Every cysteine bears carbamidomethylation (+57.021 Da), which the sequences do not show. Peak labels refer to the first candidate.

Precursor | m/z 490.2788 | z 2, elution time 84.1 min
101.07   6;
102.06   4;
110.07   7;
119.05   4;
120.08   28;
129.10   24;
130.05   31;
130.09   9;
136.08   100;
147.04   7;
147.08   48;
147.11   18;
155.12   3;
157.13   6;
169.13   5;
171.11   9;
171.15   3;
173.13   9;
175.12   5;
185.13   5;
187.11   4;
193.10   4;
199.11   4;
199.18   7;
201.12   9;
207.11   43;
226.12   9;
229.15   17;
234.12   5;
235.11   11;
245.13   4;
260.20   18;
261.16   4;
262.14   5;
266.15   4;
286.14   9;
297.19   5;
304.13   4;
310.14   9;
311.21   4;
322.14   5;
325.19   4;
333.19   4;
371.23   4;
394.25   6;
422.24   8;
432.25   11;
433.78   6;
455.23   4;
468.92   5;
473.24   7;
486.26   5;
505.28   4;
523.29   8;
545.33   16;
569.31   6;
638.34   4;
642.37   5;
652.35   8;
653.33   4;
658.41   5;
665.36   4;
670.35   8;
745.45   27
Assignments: 147.11 (y1) | 260.20 (y2) | 432.25 (y4) | 545.33 (y5) | 658.41 (y6) | 745.45 (y7) | 235.11 (b2) | 322.14 (b3) | 129.10 (y1-H2O) | 130.09 (y1-NH3) | 304.13 (b3-H2O) | 207.11 (a2) | 286.14 (int. LGD) | 371.23 (int. SILG) | 136.08 (Y immonium)
Candidate: AYSILGDIK, probability 99%
Mods: none
Elemental formula: C45H74N10O14
Monoisotopic mass: 978.5386 Da
Mass error: +4.5 ppm
Share of listed intensity explained: 45%
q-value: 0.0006
Order not shown by the fragments: A1-Y2, G6-D7

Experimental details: The proteins had been digested by trypsin. Fragmentation | HCD.